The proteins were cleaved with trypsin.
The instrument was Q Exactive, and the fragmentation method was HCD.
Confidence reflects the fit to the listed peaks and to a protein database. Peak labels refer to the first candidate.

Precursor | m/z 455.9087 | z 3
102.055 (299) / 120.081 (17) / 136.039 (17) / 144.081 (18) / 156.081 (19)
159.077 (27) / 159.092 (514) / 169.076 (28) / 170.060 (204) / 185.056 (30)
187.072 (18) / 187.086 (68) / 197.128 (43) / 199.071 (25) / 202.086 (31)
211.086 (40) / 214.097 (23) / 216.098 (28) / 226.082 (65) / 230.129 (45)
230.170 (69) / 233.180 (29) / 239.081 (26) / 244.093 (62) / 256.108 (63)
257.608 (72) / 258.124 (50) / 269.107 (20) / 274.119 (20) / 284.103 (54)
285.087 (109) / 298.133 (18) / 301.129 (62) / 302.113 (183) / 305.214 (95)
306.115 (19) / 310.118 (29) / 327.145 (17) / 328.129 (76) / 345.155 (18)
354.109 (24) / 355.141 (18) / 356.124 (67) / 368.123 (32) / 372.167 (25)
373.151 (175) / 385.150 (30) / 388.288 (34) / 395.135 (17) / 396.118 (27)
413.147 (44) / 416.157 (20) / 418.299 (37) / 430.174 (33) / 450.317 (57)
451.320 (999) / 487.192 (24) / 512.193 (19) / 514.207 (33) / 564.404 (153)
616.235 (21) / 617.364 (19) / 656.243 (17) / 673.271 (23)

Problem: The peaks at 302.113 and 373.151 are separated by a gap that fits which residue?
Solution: The spacing of 71.038 matches alanine (A), whose residue mass is 71.037.

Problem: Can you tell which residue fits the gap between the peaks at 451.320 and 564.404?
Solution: The distance between the peaks is 113.084, which fits the residue mass of leucine or isoleucine (L/I), 113.084.

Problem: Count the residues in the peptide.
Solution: Number of residues: 8.

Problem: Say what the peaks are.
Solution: 102.055 imm(E) | 159.077 internal DA-CO | 159.092 imm(W) | 187.072 internal DA | 216.098 internal NE-CO | 226.082 internal NE-H2O | 230.129 internal AW-CO | 244.093 internal NE | 258.124 internal AW | 274.119 a2+ | 284.103 b2-H2O+ | 301.129 internal WN | 302.113 b2+ | 305.214 cleaved tag | 345.155 a3+ | 355.141 b3-H2O+ | 372.167 internal AWN | 373.151 b3+ | 430.174 internal WNE | 451.320 y1+ | 487.192 internal DAWN | 564.404 y2+ | 656.243 b5-NH3+ | 673.271 b5+

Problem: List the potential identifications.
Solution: WDAWNELK[+304.2071]
Reliability: secure, 99%
Close rivals: none

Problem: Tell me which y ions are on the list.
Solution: y1 and y2.

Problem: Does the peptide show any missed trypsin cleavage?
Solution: Zero missed sites.

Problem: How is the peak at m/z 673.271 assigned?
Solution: You are looking at b5+ at m/z 673.271, which corresponds to the first 5 residues (WDAWN), charge 1+.

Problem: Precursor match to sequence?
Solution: The m/z calculates to 455.9089, so the error is -0.5 ppm.